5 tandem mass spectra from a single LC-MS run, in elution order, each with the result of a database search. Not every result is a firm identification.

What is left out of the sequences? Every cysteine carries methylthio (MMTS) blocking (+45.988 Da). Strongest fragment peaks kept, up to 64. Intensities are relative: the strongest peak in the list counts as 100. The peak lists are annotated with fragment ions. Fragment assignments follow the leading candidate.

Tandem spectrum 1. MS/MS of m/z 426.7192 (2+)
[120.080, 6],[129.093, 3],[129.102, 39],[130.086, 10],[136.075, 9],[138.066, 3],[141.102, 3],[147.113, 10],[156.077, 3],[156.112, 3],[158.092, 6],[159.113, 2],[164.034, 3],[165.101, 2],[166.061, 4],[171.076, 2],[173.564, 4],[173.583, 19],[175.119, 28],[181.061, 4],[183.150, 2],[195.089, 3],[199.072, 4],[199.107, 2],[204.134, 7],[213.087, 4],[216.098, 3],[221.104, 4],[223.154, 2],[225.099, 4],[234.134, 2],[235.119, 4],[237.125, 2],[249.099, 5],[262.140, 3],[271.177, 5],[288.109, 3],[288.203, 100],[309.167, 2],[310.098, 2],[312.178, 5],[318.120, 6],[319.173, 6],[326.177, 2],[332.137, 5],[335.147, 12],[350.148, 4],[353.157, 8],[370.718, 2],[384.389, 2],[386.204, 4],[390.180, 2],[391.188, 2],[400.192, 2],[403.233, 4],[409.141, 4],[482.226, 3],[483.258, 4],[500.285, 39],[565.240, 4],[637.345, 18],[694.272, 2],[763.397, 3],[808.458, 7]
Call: no confident match

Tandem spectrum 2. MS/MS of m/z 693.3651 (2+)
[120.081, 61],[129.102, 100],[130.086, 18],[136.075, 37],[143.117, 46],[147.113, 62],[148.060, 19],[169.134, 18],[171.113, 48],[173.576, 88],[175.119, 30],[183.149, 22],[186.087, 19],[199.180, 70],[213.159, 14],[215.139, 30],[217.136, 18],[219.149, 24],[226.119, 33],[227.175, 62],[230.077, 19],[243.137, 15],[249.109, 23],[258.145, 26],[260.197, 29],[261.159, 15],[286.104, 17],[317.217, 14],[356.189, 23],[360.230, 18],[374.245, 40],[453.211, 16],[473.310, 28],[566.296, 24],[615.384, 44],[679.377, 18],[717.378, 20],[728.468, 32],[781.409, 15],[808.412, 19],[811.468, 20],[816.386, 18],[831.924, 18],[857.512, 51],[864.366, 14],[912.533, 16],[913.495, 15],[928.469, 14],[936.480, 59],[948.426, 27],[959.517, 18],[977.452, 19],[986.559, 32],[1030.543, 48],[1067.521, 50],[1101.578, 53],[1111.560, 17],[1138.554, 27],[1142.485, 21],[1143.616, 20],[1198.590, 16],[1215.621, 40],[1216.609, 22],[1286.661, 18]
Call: no reliable match

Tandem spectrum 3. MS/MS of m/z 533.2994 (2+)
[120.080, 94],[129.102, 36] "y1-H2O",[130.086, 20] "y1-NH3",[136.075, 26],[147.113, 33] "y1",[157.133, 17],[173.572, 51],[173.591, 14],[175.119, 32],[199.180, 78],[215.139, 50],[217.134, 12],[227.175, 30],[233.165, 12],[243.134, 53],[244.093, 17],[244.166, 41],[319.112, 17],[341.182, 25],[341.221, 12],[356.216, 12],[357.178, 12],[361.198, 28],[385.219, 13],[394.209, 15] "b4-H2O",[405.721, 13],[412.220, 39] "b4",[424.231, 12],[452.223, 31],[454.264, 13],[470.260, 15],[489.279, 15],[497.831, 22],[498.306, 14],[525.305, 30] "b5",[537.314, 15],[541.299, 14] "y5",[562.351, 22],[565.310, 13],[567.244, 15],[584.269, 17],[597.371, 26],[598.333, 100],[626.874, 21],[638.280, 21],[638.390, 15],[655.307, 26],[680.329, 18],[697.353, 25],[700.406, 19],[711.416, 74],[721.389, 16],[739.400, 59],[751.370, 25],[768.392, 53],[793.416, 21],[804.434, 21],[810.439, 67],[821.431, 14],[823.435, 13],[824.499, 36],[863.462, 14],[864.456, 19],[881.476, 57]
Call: KEPGLEPPAK [50%]

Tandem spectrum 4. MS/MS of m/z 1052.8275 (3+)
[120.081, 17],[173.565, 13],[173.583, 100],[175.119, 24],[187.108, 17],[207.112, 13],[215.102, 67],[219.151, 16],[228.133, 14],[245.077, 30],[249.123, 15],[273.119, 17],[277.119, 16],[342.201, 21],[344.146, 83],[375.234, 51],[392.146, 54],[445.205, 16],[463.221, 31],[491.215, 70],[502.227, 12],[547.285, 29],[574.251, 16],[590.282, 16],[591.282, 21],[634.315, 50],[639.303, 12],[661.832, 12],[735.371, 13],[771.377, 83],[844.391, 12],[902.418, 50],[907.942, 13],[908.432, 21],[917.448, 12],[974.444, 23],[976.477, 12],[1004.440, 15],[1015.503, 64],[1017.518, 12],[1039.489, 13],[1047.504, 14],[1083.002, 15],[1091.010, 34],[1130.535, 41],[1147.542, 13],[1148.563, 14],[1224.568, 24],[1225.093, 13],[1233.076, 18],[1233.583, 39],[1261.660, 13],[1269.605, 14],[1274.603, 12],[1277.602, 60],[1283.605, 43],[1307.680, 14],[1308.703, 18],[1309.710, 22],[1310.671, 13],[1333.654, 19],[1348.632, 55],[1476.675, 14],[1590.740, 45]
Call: none found
Seems to contain ions of: VDEFVTGNLSFDQINQAFDLMHSGDSIR [z=3] - y1 175.119, b2 215.102, b3 344.146, y3 375.234, b4 491.215, y5 547.285, b5 590.282, y6 634.315, y7 771.377, y8 902.418, y9 1015.503, y11 1277.602, y12 1348.632, y14 1590.740

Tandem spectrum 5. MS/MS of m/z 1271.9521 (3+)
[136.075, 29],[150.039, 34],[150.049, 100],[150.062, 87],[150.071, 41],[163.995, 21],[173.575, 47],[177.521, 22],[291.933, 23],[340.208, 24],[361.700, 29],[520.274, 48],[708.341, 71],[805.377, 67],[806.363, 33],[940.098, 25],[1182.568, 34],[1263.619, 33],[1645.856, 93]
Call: no peptide assigned

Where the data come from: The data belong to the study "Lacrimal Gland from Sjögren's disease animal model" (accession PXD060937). Derived from Mus musculus. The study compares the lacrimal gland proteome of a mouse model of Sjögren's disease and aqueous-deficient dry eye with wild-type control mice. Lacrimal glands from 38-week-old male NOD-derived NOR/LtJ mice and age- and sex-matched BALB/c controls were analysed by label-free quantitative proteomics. Recorded for this sample: material: lacrimal gland; strain: BALB/c; health: healthy control; time: 38 weeks of age; extract: urea lysate, S-Trap tryptic digest. Digestion: trypsin. MS instrument: Orbitrap Fusion ETD | fragmentation: HCD.